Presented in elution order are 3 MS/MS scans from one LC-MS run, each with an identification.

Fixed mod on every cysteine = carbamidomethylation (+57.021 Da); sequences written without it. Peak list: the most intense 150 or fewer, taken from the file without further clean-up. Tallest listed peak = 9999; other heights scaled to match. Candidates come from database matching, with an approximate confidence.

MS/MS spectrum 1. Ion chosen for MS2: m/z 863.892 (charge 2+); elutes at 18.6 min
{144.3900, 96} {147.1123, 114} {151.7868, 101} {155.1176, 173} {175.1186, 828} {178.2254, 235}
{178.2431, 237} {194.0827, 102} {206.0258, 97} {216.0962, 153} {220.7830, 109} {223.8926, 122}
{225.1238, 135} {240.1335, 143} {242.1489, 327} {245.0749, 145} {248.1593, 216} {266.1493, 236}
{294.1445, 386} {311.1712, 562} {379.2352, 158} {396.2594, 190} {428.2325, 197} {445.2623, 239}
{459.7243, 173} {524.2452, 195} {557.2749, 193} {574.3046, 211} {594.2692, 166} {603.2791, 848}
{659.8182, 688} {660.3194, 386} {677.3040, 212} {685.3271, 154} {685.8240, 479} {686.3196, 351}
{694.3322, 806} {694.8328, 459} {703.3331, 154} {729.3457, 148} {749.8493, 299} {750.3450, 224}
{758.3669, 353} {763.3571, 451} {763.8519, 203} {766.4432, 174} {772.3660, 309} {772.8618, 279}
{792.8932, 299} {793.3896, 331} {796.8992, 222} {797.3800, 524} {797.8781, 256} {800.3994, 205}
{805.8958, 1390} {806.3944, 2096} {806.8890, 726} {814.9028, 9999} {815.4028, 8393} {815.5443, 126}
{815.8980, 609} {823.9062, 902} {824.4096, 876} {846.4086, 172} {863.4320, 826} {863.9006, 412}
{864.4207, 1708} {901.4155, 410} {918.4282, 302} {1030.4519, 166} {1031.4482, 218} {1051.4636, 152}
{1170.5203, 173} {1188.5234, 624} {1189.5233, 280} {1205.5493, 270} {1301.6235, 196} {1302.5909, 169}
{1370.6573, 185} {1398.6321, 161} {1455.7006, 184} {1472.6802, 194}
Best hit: LQS[+79.9663]IGTENTEENRR - high, 99%
PTMs: phosphorylation on S3
Formula: C65H112N23O30P
Stretches of unproven order: L1-Q2, G5-T6, N8-E10, N12-R13
Identified fragments:
| m/z | ion |
|---|---|
| 175.1186 | y1 |
| 216.0962 | int. NT |
| 225.1238 | b2-NH3 |
| 242.1489 | b2 |
| 311.1712 | b3-H3PO4 |
| 428.2325 | y3-NH3 |
| 445.2623 | y3 |
| 459.7243 | y7²⁺ |
| 524.2452 | y8²⁺ |
| 557.2749 | y4-NH3 |
| 574.3046 | y4 |
| 594.2692 | y10-H2O²⁺ |
| 603.2791 | y10²⁺ |
| 659.8182 | y11²⁺ |
| 660.3194 | y11²⁺+i |
| 685.3271 | y5-H2O |
| 694.3322 | y12-H3PO4²⁺ |
| 694.8328 | y12-H3PO4²⁺+i |
| 758.3669 | y13-H3PO4²⁺ |
| 814.9028 | precursor-H3PO4²⁺ |
| 815.4028 | precursor-H3PO4²⁺+i |
| 815.8980 | precursor-H3PO4²⁺+2i |
| 901.4155 | y7-NH3 |
| 918.4282 | y7 |
| 1030.4519 | y8-NH3 |
| 1188.5234 | y10-NH3 |
| 1189.5233 | y10-NH3+i |
| 1205.5493 | y10 |
| 1301.6235 | y11-NH3 |

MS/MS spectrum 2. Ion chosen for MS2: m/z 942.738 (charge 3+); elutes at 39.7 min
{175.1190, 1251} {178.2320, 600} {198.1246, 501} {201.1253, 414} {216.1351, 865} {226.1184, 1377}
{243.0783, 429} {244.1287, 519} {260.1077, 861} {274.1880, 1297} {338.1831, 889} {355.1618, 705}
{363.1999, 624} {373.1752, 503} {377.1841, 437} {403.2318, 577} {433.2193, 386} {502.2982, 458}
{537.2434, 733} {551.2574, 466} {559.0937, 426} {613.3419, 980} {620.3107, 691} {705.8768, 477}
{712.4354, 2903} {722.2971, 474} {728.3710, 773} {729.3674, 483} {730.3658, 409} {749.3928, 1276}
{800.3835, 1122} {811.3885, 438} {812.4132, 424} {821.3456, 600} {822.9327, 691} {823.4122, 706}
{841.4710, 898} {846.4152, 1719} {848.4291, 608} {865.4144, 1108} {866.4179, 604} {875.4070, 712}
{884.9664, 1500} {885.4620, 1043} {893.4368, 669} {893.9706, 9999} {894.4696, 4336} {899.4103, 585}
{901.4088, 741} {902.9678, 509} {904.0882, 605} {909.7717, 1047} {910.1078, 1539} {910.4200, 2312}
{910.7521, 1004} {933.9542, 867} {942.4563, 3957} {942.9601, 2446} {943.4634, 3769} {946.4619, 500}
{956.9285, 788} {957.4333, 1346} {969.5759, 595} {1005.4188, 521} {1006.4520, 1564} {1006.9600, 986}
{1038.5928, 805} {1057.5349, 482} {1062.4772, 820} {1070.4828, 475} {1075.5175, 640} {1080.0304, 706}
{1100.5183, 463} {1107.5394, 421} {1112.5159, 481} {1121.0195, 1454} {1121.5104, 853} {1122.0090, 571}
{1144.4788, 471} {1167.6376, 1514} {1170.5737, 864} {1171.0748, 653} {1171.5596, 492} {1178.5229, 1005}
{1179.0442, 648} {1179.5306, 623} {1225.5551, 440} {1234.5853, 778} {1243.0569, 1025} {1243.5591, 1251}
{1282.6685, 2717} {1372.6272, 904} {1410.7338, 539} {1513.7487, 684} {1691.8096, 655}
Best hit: DKEDTQVDS[+79.9663]EARPMKDETFGEYR - high, 99%
PTMs: phosphorylation on S9
Formula: C114H177N32O48PS
From protein: Neural cell adhesion molecule L1 (L1cam, P11627)
Position in protein: 1158-1180
Stretches of unproven order: D1-K2, D4-E10, A11-R12, P13-D16, E17-E21
Identified fragments:
| m/z | ion |
|---|---|
| 175.1190 | y1 |
| 216.1351 | a2 |
| 226.1184 | b2-H2O |
| 244.1287 | b2 |
| 338.1831 | y2 |
| 355.1618 | b3-H2O |
| 373.1752 | b3 |
| 800.3835 | y13²⁺ |
| 899.4103 | y15-H3PO4²⁺ |
| 901.4088 | y7 |
| 956.9285 | y16-H3PO4²⁺ |
| 957.4333 | y16-H3PO4²⁺+i |
| 1070.4828 | y18-H3PO4²⁺ |
| 1121.0195 | y19-H3PO4²⁺ |
| 1178.5229 | y20-H3PO4²⁺ |
| 1243.0569 | y21-H3PO4²⁺ |
| 1243.5591 | y21-H3PO4²⁺+i |
| 1372.6272 | y11 |

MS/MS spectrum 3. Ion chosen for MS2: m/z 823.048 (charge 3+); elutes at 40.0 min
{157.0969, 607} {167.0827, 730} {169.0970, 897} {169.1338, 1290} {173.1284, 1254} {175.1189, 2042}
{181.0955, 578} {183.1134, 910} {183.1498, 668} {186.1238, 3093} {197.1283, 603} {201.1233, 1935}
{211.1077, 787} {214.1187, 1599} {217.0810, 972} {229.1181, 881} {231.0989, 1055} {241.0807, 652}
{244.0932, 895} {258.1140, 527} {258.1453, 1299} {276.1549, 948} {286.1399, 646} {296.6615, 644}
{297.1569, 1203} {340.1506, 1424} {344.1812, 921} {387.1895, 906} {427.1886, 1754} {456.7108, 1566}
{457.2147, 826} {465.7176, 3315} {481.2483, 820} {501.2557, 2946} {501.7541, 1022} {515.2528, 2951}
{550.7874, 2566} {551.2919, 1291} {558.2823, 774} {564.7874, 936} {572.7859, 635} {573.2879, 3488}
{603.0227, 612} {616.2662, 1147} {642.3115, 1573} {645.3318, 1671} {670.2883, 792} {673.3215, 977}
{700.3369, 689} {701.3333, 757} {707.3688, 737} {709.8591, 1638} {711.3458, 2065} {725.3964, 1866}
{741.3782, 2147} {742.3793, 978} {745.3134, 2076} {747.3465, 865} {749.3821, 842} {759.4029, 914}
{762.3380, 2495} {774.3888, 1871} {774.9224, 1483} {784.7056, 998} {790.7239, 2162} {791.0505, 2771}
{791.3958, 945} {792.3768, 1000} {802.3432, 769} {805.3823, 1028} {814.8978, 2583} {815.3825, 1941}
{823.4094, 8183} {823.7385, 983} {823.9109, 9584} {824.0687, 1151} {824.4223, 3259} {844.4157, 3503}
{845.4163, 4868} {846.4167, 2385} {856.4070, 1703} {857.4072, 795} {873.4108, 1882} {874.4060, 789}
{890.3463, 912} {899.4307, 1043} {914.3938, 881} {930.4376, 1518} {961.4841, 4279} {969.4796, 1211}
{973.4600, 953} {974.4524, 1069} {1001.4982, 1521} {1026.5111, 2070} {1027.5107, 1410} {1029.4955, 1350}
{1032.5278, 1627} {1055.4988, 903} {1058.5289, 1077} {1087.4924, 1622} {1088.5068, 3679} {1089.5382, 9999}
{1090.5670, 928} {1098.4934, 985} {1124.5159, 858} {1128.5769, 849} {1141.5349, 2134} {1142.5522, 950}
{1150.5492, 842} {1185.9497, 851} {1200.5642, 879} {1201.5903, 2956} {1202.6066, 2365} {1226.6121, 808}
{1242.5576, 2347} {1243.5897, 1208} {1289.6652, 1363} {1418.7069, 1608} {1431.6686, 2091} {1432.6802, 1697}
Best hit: GSGREEEKGVVTNGLDVS[+79.9663]PAEEK - fairly high, 90%
PTMs: phosphorylation on S18
Formula: C98H164N29O43P
From protein: Neurofilament medium polypeptide (Nefm, P08553)
Position in protein: 752-774
Stretches of unproven order: G1-R4, T12-D16, V17-S18, P19-E21, E22-K23
Identified fragments:
| m/z | ion |
|---|---|
| 258.1453 | y2-H2O |
| 276.1549 | y2 |
| 286.1399 | int. GLD |
| 387.1895 | y3-H2O |
| 456.7108 | b9-H2O²⁺ |
| 457.2147 | b9-H2O²⁺+i |
| 465.7176 | b9²⁺ |
| 515.2528 | b10²⁺ |
| 564.7874 | b11²⁺ |
| 573.2879 | y5 |
| 616.2662 | b6 |
| 642.3115 | y6-H3PO4 |
| 670.2883 | y12²⁺ |
| 741.3782 | y7-H3PO4 |
| 742.3793 | y7-H3PO4+i |
| 745.3134 | b7 |
| 814.8978 | b16²⁺ |
| 845.4163 | a8 |
| 846.4167 | a8+i |
| 856.4070 | y8-H3PO4 |
| 857.4072 | y8-H3PO4+i |
| 873.4108 | b8 |
| 930.4376 | b9 |
| 969.4796 | y9-H3PO4 |
| 1001.4982 | a10 |
| 1026.5111 | y10-H3PO4 |
| 1027.5107 | y10-H3PO4+i |
| 1029.4955 | b10 |
| 1055.4988 | y19²⁺ |
| 1087.4924 | b21-H2O²⁺ |
| 1124.5159 | y20-H2O²⁺ |
| 1128.5769 | b11 |
Further peaks fit a co-eluting peptide: EVESIGAHLNAYSTR, charge 2, m/z 823.91; its peaks: y1 175.1189, b2 229.1181, y6 711.3458, y7 824.4223, y8 961.4841, y9 1032.5278, y10 1089.5382, y12 1289.6652, y13 1418.7069

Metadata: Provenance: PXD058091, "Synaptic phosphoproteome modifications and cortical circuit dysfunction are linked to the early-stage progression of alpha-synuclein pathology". Source organism: Mus musculus. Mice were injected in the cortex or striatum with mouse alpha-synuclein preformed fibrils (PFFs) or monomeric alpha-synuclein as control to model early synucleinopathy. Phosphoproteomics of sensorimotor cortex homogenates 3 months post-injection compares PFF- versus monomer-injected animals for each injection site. Conditions of this sample: strain: C57; material: sensorimotor cortex homogenate; treatment: monomeric alpha-synuclein (control); time: 3 months post-injection; extract: phosphopeptide enrichment (PolyMAC). Proteins were subjected to digestion with trypsin. Instrument: Orbitrap Fusion Lumos; fragmentation: HCD.